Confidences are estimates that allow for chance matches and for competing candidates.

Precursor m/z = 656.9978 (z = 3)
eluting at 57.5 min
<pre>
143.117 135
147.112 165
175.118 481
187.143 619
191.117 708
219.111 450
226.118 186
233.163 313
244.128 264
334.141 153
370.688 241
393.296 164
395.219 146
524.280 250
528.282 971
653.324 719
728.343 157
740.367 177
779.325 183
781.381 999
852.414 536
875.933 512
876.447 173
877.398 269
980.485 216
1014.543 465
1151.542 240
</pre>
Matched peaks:
  175.12 y1
  191.12 a2
  219.11 b2
  244.13 int(DK)
  334.14 b3
  524.28 y4
  653.32 y5
  781.38 y6
  852.41 y7
  875.93 y15++
  980.49 y8
  1151.54 y10
ID: FADKIDKGNQAQEYVSR [secure, 99%]
Precursor mass error: +0.7 ppm; Matched intensity: 56%; Backbone bonds with an ion: 9 of 16; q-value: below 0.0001; Species: Saccharomyces cerevisiae; Observed mass: 1967.972 Da; Order not fixed by the main ion series: F1-A2, K4-K7, G8-N9, Y14-S16

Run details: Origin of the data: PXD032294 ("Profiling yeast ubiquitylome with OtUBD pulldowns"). The material is from Saccharomyces cerevisiae. Recorded for this sample: material: whole cell lysate, affinity pulldown eluate; medium: YPD; time: mid-exponential phase. Enzyme: trypsin. What were the spectra measured on? Q Exactive.